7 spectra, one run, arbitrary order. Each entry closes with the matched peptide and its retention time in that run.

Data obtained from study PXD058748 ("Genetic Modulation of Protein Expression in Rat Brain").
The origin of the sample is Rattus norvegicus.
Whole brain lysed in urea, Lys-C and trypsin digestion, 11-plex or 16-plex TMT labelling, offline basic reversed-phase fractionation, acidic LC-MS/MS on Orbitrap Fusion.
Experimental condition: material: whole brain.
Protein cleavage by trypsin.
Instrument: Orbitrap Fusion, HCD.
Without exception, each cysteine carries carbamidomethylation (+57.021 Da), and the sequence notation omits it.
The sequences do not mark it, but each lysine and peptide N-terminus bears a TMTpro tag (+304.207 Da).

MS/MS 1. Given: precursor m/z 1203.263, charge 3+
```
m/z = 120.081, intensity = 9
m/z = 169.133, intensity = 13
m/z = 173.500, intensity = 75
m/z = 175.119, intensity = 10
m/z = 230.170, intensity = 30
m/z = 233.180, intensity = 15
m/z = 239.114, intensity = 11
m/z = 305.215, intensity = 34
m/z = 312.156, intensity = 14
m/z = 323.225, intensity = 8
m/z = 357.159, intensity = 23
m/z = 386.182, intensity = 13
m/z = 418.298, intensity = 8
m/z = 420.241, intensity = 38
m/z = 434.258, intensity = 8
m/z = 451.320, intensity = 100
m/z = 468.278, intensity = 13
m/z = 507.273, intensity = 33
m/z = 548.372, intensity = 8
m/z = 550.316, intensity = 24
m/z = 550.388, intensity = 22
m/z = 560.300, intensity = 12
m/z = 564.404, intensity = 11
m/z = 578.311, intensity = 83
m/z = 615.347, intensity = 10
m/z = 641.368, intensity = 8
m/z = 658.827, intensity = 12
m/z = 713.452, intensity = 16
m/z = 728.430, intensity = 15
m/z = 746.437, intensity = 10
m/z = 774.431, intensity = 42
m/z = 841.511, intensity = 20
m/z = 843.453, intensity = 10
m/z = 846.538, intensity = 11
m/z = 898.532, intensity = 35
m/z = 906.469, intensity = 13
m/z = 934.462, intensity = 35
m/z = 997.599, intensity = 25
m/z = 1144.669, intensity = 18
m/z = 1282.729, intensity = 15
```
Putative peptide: DSAPVCPVDASGCFTEEVTHFVGQYVK
Est. probability: 99%
Interpreted peaks:
```
m/z = 120.081, intensity = 9, annotation = imm. F
m/z = 169.133, intensity = 13, annotation = ?
m/z = 173.500, intensity = 75, annotation = ?
m/z = 175.119, intensity = 10, annotation = ?
m/z = 230.170, intensity = 30, annotation = ?
m/z = 233.180, intensity = 15, annotation = ?
m/z = 239.114, intensity = 11, annotation = int(TH)
m/z = 305.215, intensity = 34, annotation = whole tag
m/z = 312.156, intensity = 14, annotation = int(PVD)
m/z = 323.225, intensity = 8, annotation = ?
m/z = 357.159, intensity = 23, annotation = int(PVC)
m/z = 386.182, intensity = 13, annotation = int(THF)
m/z = 418.298, intensity = 8, annotation = ?
m/z = 420.241, intensity = 38, annotation = b1
m/z = 434.258, intensity = 8, annotation = ?
m/z = 451.320, intensity = 100, annotation = y1
m/z = 468.278, intensity = 13, annotation = ?
m/z = 507.273, intensity = 33, annotation = b2
m/z = 548.372, intensity = 8, annotation = ?
m/z = 550.316, intensity = 24, annotation = a3
m/z = 550.388, intensity = 22, annotation = y2
m/z = 560.300, intensity = 12, annotation = b3-H2O
m/z = 564.404, intensity = 11, annotation = ?
m/z = 578.311, intensity = 83, annotation = b3
m/z = 615.347, intensity = 10, annotation = ?
m/z = 641.368, intensity = 8, annotation = y8++
m/z = 658.827, intensity = 12, annotation = ?
m/z = 713.452, intensity = 16, annotation = y3
m/z = 728.430, intensity = 15, annotation = ?
m/z = 746.437, intensity = 10, annotation = a5
m/z = 774.431, intensity = 42, annotation = b5
m/z = 841.511, intensity = 20, annotation = y4
m/z = 843.453, intensity = 10, annotation = ?
m/z = 846.538, intensity = 11, annotation = ?
m/z = 898.532, intensity = 35, annotation = y5
m/z = 906.469, intensity = 13, annotation = a6
m/z = 934.462, intensity = 35, annotation = b6
m/z = 997.599, intensity = 25, annotation = y6
m/z = 1144.669, intensity = 18, annotation = y7
m/z = 1282.729, intensity = 15, annotation = ?
```
Recorded at 96.6 min

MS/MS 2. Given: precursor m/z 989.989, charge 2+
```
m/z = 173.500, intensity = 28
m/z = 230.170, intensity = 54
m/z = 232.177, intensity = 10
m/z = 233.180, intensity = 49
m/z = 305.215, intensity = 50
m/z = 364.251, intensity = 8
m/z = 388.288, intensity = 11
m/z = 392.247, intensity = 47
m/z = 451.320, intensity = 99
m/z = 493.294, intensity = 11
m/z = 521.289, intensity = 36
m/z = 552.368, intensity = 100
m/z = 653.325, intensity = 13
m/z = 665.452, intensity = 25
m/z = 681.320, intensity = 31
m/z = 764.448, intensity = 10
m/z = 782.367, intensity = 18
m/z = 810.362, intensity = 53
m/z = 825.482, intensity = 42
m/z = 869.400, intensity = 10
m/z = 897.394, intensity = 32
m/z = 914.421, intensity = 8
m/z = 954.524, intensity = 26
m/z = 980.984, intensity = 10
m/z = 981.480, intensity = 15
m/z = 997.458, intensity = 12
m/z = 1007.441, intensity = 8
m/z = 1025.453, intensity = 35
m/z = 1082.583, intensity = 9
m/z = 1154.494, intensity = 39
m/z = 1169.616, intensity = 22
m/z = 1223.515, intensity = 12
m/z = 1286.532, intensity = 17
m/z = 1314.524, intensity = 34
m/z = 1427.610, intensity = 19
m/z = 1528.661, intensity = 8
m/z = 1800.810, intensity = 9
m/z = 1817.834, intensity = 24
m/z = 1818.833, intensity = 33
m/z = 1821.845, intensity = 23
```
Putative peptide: SECESQECITK
Est. probability: 99%
Interpreted peaks:
```
m/z = 173.500, intensity = 28, annotation = ?
m/z = 230.170, intensity = 54, annotation = ?
m/z = 232.177, intensity = 10, annotation = ?
m/z = 233.180, intensity = 49, annotation = ?
m/z = 305.215, intensity = 50, annotation = whole tag
m/z = 364.251, intensity = 8, annotation = a1
m/z = 388.288, intensity = 11, annotation = ?
m/z = 392.247, intensity = 47, annotation = b1
m/z = 451.320, intensity = 99, annotation = y1
m/z = 493.294, intensity = 11, annotation = a2
m/z = 521.289, intensity = 36, annotation = b2
m/z = 552.368, intensity = 100, annotation = y2
m/z = 653.325, intensity = 13, annotation = a3
m/z = 665.452, intensity = 25, annotation = y3
m/z = 681.320, intensity = 31, annotation = b3
m/z = 764.448, intensity = 10, annotation = ?
m/z = 782.367, intensity = 18, annotation = a4
m/z = 810.362, intensity = 53, annotation = b4
m/z = 825.482, intensity = 42, annotation = y4
m/z = 869.400, intensity = 10, annotation = a5
m/z = 897.394, intensity = 32, annotation = b5
m/z = 914.421, intensity = 8, annotation = ?
m/z = 954.524, intensity = 26, annotation = y5
m/z = 980.984, intensity = 10, annotation = prec-H2O++
m/z = 981.480, intensity = 15, annotation = prec-NH3++
m/z = 997.458, intensity = 12, annotation = a6
m/z = 1007.441, intensity = 8, annotation = b6-H2O
m/z = 1025.453, intensity = 35, annotation = b6
m/z = 1082.583, intensity = 9, annotation = y6
m/z = 1154.494, intensity = 39, annotation = b7
m/z = 1169.616, intensity = 22, annotation = y7
m/z = 1223.515, intensity = 12, annotation = ?
m/z = 1286.532, intensity = 17, annotation = a8
m/z = 1314.524, intensity = 34, annotation = b8
m/z = 1427.610, intensity = 19, annotation = b9
m/z = 1528.661, intensity = 8, annotation = b10
m/z = 1800.810, intensity = 9, annotation = ?
m/z = 1817.834, intensity = 24, annotation = ?
m/z = 1818.833, intensity = 33, annotation = ?
m/z = 1821.845, intensity = 23, annotation = ?
```
Recorded at 25.2 min

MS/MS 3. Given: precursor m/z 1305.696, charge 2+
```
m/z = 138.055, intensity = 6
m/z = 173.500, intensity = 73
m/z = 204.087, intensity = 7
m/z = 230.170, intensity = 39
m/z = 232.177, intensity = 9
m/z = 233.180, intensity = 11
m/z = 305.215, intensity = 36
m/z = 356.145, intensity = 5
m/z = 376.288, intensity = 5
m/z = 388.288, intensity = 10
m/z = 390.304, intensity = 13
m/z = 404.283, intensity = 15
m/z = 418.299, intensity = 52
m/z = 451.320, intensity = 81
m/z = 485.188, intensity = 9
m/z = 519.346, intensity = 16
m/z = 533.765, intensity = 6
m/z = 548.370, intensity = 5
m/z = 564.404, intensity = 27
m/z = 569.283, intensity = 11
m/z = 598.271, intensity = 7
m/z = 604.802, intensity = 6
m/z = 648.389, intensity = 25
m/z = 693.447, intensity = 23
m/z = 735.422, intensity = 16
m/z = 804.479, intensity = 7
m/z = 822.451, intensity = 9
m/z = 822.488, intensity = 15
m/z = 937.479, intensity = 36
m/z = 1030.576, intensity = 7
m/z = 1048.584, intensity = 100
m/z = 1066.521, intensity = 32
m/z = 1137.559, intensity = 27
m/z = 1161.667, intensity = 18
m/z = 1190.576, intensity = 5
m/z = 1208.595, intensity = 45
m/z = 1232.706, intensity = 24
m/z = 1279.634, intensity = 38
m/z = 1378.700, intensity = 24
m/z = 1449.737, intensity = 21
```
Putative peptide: LTESSDEAAAVALPEEELK
Est. probability: 90%
Interpreted peaks:
```
m/z = 138.055, intensity = 6, annotation = ?
m/z = 173.500, intensity = 73, annotation = ?
m/z = 204.087, intensity = 7, annotation = ?
m/z = 230.170, intensity = 39, annotation = ?
m/z = 232.177, intensity = 9, annotation = ?
m/z = 233.180, intensity = 11, annotation = ?
m/z = 305.215, intensity = 36, annotation = whole tag
m/z = 356.145, intensity = 5, annotation = int(PEE)
m/z = 376.288, intensity = 5, annotation = ?
m/z = 388.288, intensity = 10, annotation = ?
m/z = 390.304, intensity = 13, annotation = a1
m/z = 404.283, intensity = 15, annotation = ?
m/z = 418.299, intensity = 52, annotation = b1
m/z = 451.320, intensity = 81, annotation = y1
m/z = 485.188, intensity = 9, annotation = int(PEEE)
m/z = 519.346, intensity = 16, annotation = b2
m/z = 533.765, intensity = 6, annotation = ?
m/z = 548.370, intensity = 5, annotation = ?
m/z = 564.404, intensity = 27, annotation = y2
m/z = 569.283, intensity = 11, annotation = ?
m/z = 598.271, intensity = 7, annotation = int(PEEEL)
m/z = 604.802, intensity = 6, annotation = ?
m/z = 648.389, intensity = 25, annotation = b3
m/z = 693.447, intensity = 23, annotation = y3
m/z = 735.422, intensity = 16, annotation = b4
m/z = 804.479, intensity = 7, annotation = y4-H2O
m/z = 822.451, intensity = 9, annotation = b5
m/z = 822.488, intensity = 15, annotation = y4
m/z = 937.479, intensity = 36, annotation = b6
m/z = 1030.576, intensity = 7, annotation = y6-H2O
m/z = 1048.584, intensity = 100, annotation = y6
m/z = 1066.521, intensity = 32, annotation = b7
m/z = 1137.559, intensity = 27, annotation = b8
m/z = 1161.667, intensity = 18, annotation = y7
m/z = 1190.576, intensity = 5, annotation = b9-H2O
m/z = 1208.595, intensity = 45, annotation = b9
m/z = 1232.706, intensity = 24, annotation = y8
m/z = 1279.634, intensity = 38, annotation = b10
m/z = 1378.700, intensity = 24, annotation = b11
m/z = 1449.737, intensity = 21, annotation = b12
```
Recorded at 84.7 min

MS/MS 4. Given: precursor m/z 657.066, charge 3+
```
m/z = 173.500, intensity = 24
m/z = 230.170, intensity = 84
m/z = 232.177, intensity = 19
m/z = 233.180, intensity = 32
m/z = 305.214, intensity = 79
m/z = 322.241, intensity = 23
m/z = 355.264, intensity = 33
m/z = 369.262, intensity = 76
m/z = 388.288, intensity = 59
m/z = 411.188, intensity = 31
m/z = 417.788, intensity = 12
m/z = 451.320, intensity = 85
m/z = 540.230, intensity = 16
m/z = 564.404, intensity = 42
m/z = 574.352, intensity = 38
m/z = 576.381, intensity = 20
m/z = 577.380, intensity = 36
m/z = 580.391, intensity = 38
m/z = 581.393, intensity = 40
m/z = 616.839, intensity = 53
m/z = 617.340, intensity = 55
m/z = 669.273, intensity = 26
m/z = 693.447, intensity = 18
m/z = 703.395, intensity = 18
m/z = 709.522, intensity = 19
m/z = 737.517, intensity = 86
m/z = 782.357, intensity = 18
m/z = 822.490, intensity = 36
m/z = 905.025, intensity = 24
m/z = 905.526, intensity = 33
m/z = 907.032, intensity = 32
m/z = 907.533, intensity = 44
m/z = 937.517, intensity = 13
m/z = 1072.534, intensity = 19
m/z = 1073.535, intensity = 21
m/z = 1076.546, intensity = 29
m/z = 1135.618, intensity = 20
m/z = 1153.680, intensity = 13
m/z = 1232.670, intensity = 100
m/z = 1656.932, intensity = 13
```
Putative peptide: KPPTDEELK
Est. probability: 99%
Interpreted peaks:
```
m/z = 173.500, intensity = 24, annotation = ?
m/z = 230.170, intensity = 84, annotation = ?
m/z = 232.177, intensity = 19, annotation = ?
m/z = 233.180, intensity = 32, annotation = ?
m/z = 305.214, intensity = 79, annotation = whole tag
m/z = 322.241, intensity = 23, annotation = ?
m/z = 355.264, intensity = 33, annotation = ?
m/z = 369.262, intensity = 76, annotation = b1++
m/z = 388.288, intensity = 59, annotation = ?
m/z = 411.188, intensity = 31, annotation = int(PPTD)
m/z = 417.788, intensity = 12, annotation = b2++
m/z = 451.320, intensity = 85, annotation = y1
m/z = 540.230, intensity = 16, annotation = int(PPTDE)
m/z = 564.404, intensity = 42, annotation = y2
m/z = 574.352, intensity = 38, annotation = b5++
m/z = 576.381, intensity = 20, annotation = ?
m/z = 577.380, intensity = 36, annotation = ?
m/z = 580.391, intensity = 38, annotation = ?
m/z = 581.393, intensity = 40, annotation = ?
m/z = 616.839, intensity = 53, annotation = y8++
m/z = 617.340, intensity = 55, annotation = y8++ iso1
m/z = 669.273, intensity = 26, annotation = int(PPTDEE)
m/z = 693.447, intensity = 18, annotation = y3
m/z = 703.395, intensity = 18, annotation = b7++
m/z = 709.522, intensity = 19, annotation = a1
m/z = 737.517, intensity = 86, annotation = b1
m/z = 782.357, intensity = 18, annotation = ?
m/z = 822.490, intensity = 36, annotation = y4
m/z = 905.025, intensity = 24, annotation = ?
m/z = 905.526, intensity = 33, annotation = ?
m/z = 907.032, intensity = 32, annotation = ?
m/z = 907.533, intensity = 44, annotation = ?
m/z = 937.517, intensity = 13, annotation = y5
m/z = 1072.534, intensity = 19, annotation = ?
m/z = 1073.535, intensity = 21, annotation = ?
m/z = 1076.546, intensity = 29, annotation = ?
m/z = 1135.618, intensity = 20, annotation = y7
m/z = 1153.680, intensity = 13, annotation = ?
m/z = 1232.670, intensity = 100, annotation = y8
m/z = 1656.932, intensity = 13, annotation = ?
```
Recorded at 35.5 min

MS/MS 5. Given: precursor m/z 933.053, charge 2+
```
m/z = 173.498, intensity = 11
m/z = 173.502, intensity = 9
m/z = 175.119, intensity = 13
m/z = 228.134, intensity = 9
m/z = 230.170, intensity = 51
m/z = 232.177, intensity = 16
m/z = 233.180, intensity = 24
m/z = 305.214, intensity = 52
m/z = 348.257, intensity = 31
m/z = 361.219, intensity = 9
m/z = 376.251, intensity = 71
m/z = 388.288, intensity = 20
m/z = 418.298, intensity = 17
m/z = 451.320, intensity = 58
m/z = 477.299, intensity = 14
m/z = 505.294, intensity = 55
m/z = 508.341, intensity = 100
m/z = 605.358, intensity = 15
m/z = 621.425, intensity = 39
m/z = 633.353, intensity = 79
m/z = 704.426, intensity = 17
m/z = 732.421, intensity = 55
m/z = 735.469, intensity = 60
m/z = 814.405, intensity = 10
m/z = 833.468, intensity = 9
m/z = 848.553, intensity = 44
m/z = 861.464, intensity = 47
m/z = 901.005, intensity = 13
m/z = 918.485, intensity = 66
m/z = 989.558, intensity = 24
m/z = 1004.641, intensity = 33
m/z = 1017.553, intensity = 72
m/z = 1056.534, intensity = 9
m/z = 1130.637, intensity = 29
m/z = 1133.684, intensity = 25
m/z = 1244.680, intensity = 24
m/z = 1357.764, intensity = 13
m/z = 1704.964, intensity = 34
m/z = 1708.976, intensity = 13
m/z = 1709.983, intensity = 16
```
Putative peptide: AEQVEGVINLGK
Est. probability: 99%
Interpreted peaks:
```
m/z = 173.498, intensity = 11, annotation = ?
m/z = 173.502, intensity = 9, annotation = ?
m/z = 175.119, intensity = 13, annotation = ?
m/z = 228.134, intensity = 9, annotation = int(QV)
m/z = 230.170, intensity = 51, annotation = ?
m/z = 232.177, intensity = 16, annotation = ?
m/z = 233.180, intensity = 24, annotation = ?
m/z = 305.214, intensity = 52, annotation = whole tag
m/z = 348.257, intensity = 31, annotation = a1
m/z = 361.219, intensity = 9, annotation = ?
m/z = 376.251, intensity = 71, annotation = b1
m/z = 388.288, intensity = 20, annotation = ?
m/z = 418.298, intensity = 17, annotation = ?
m/z = 451.320, intensity = 58, annotation = y1
m/z = 477.299, intensity = 14, annotation = a2
m/z = 505.294, intensity = 55, annotation = b2
m/z = 508.341, intensity = 100, annotation = y2
m/z = 605.358, intensity = 15, annotation = a3
m/z = 621.425, intensity = 39, annotation = y3
m/z = 633.353, intensity = 79, annotation = b3
m/z = 704.426, intensity = 17, annotation = a4
m/z = 732.421, intensity = 55, annotation = b4
m/z = 735.469, intensity = 60, annotation = y4
m/z = 814.405, intensity = 10, annotation = ?
m/z = 833.468, intensity = 9, annotation = a5
m/z = 848.553, intensity = 44, annotation = y5
m/z = 861.464, intensity = 47, annotation = b5
m/z = 901.005, intensity = 13, annotation = ?
m/z = 918.485, intensity = 66, annotation = b6
m/z = 989.558, intensity = 24, annotation = a7
m/z = 1004.641, intensity = 33, annotation = y7
m/z = 1017.553, intensity = 72, annotation = b7
m/z = 1056.534, intensity = 9, annotation = ?
m/z = 1130.637, intensity = 29, annotation = b8
m/z = 1133.684, intensity = 25, annotation = y8
m/z = 1244.680, intensity = 24, annotation = b9
m/z = 1357.764, intensity = 13, annotation = b10
m/z = 1704.964, intensity = 34, annotation = ?
m/z = 1708.976, intensity = 13, annotation = ?
m/z = 1709.983, intensity = 16, annotation = ?
```
Recorded at 73.4 min

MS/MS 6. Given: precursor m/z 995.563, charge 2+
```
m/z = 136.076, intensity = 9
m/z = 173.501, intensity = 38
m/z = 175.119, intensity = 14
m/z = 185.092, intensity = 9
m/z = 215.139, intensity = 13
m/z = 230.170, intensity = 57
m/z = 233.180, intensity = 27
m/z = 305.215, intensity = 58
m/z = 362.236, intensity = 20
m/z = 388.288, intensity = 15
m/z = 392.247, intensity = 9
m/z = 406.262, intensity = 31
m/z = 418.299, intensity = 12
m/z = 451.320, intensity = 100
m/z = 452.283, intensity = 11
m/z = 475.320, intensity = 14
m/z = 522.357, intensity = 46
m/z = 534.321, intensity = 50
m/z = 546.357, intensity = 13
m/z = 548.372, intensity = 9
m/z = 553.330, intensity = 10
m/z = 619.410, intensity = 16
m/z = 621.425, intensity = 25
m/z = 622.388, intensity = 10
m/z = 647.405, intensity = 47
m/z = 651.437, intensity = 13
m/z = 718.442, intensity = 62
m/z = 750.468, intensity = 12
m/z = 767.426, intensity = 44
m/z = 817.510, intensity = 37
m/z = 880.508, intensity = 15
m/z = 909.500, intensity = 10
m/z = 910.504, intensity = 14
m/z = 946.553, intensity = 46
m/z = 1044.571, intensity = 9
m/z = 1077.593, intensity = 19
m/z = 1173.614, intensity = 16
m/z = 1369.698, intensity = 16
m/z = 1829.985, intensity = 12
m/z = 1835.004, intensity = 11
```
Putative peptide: TQLAVEMYEVAK
Est. probability: 99%
Interpreted peaks:
```
m/z = 136.076, intensity = 9, annotation = imm. Y
m/z = 173.501, intensity = 38, annotation = ?
m/z = 175.119, intensity = 14, annotation = ?
m/z = 185.092, intensity = 9, annotation = ?
m/z = 215.139, intensity = 13, annotation = ?
m/z = 230.170, intensity = 57, annotation = ?
m/z = 233.180, intensity = 27, annotation = ?
m/z = 305.215, intensity = 58, annotation = whole tag
m/z = 362.236, intensity = 20, annotation = ?
m/z = 388.288, intensity = 15, annotation = ?
m/z = 392.247, intensity = 9, annotation = ?
m/z = 406.262, intensity = 31, annotation = b1
m/z = 418.299, intensity = 12, annotation = ?
m/z = 451.320, intensity = 100, annotation = y1
m/z = 452.283, intensity = 11, annotation = ?
m/z = 475.320, intensity = 14, annotation = ?
m/z = 522.357, intensity = 46, annotation = y2
m/z = 534.321, intensity = 50, annotation = b2
m/z = 546.357, intensity = 13, annotation = ?
m/z = 548.372, intensity = 9, annotation = ?
m/z = 553.330, intensity = 10, annotation = ?
m/z = 619.410, intensity = 16, annotation = a3
m/z = 621.425, intensity = 25, annotation = y3
m/z = 622.388, intensity = 10, annotation = ?
m/z = 647.405, intensity = 47, annotation = b3
m/z = 651.437, intensity = 13, annotation = ?
m/z = 718.442, intensity = 62, annotation = b4
m/z = 750.468, intensity = 12, annotation = y4
m/z = 767.426, intensity = 44, annotation = ?
m/z = 817.510, intensity = 37, annotation = b5
m/z = 880.508, intensity = 15, annotation = ?
m/z = 909.500, intensity = 10, annotation = ?
m/z = 910.504, intensity = 14, annotation = ?
m/z = 946.553, intensity = 46, annotation = b6
m/z = 1044.571, intensity = 9, annotation = y6
m/z = 1077.593, intensity = 19, annotation = b7
m/z = 1173.614, intensity = 16, annotation = y7
m/z = 1369.698, intensity = 16, annotation = b9
m/z = 1829.985, intensity = 12, annotation = ?
m/z = 1835.004, intensity = 11, annotation = ?
```
Recorded at 89.1 min

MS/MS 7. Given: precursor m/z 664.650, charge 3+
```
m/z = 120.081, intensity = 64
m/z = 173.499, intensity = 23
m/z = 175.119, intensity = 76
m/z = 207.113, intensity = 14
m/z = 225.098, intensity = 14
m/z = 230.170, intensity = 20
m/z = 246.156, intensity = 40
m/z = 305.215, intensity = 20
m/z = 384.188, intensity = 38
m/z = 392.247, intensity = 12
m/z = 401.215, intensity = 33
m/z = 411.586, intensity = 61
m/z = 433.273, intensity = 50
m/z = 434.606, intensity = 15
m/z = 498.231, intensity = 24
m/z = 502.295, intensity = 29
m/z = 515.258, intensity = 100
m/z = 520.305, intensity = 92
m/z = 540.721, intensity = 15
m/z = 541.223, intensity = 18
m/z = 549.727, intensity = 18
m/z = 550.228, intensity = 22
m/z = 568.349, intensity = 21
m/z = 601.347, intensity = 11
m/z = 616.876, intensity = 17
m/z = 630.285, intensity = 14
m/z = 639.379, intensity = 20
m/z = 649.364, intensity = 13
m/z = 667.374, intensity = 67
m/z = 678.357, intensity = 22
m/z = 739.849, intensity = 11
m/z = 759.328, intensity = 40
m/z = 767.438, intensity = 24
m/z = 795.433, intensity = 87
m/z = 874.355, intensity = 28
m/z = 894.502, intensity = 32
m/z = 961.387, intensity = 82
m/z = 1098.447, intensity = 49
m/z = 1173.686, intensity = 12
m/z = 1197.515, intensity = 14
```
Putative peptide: QSFQVHSDEDNPER
Est. probability: 99%
Interpreted peaks:
```
m/z = 120.081, intensity = 64, annotation = imm. F
m/z = 173.499, intensity = 23, annotation = ?
m/z = 175.119, intensity = 76, annotation = y1
m/z = 207.113, intensity = 14, annotation = ?
m/z = 225.098, intensity = 14, annotation = int(HS)
m/z = 230.170, intensity = 20, annotation = ?
m/z = 246.156, intensity = 40, annotation = ?
m/z = 305.215, intensity = 20, annotation = whole tag
m/z = 384.188, intensity = 38, annotation = y3-NH3
m/z = 392.247, intensity = 12, annotation = ?
m/z = 401.215, intensity = 33, annotation = y3
m/z = 411.586, intensity = 61, annotation = ?
m/z = 433.273, intensity = 50, annotation = b1
m/z = 434.606, intensity = 15, annotation = ?
m/z = 498.231, intensity = 24, annotation = y4-NH3
m/z = 502.295, intensity = 29, annotation = b2-H2O
m/z = 515.258, intensity = 100, annotation = y4
m/z = 520.305, intensity = 92, annotation = b2
m/z = 540.721, intensity = 15, annotation = y9-H2O++
m/z = 541.223, intensity = 18, annotation = y9-H2O++ iso1
m/z = 549.727, intensity = 18, annotation = y9++
m/z = 550.228, intensity = 22, annotation = y9++ iso1
m/z = 568.349, intensity = 21, annotation = ?
m/z = 601.347, intensity = 11, annotation = ?
m/z = 616.876, intensity = 17, annotation = ?
m/z = 630.285, intensity = 14, annotation = y5
m/z = 639.379, intensity = 20, annotation = a3
m/z = 649.364, intensity = 13, annotation = b3-H2O
m/z = 667.374, intensity = 67, annotation = b3
m/z = 678.357, intensity = 22, annotation = ?
m/z = 739.849, intensity = 11, annotation = ?
m/z = 759.328, intensity = 40, annotation = y6
m/z = 767.438, intensity = 24, annotation = a4
m/z = 795.433, intensity = 87, annotation = b4
m/z = 874.355, intensity = 28, annotation = y7
m/z = 894.502, intensity = 32, annotation = b5
m/z = 961.387, intensity = 82, annotation = y8
m/z = 1098.447, intensity = 49, annotation = y9
m/z = 1173.686, intensity = 12, annotation = ?
m/z = 1197.515, intensity = 14, annotation = y10
```
Recorded at 21.0 min